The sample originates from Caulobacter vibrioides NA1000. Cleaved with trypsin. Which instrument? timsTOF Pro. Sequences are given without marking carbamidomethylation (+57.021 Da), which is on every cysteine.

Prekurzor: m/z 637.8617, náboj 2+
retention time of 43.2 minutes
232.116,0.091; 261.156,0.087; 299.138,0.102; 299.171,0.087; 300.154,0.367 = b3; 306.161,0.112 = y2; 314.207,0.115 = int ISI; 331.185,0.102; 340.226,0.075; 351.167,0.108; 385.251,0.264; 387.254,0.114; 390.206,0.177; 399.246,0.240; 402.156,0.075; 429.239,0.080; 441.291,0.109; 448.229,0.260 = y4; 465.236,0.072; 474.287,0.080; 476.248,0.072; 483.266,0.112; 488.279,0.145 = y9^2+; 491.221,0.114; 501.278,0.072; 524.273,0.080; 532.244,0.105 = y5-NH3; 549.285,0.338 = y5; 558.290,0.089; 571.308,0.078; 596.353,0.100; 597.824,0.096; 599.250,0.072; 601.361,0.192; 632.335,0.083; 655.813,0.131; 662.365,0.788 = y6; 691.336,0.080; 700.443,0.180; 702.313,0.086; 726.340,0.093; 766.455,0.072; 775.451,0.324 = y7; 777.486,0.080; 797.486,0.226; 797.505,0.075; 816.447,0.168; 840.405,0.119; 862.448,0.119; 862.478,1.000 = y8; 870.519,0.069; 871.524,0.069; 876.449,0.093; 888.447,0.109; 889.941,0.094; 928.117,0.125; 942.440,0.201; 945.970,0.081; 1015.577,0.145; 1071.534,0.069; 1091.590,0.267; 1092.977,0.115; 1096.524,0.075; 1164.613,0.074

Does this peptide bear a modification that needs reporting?
No modification to report.

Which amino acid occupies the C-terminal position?
Arginine, written R.

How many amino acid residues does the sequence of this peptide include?
12 residues long.

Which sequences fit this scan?
- LADISILTAAMR, probability 99%

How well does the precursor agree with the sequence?
Calculation gives m/z 637.8605, hence an error of +1.9 ppm.

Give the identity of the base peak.
The identity of the m/z 862.478 peak is y8: the last 8 residues (SILTAAMR), charge 1+.

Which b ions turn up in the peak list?
b3.

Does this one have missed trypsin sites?
None present.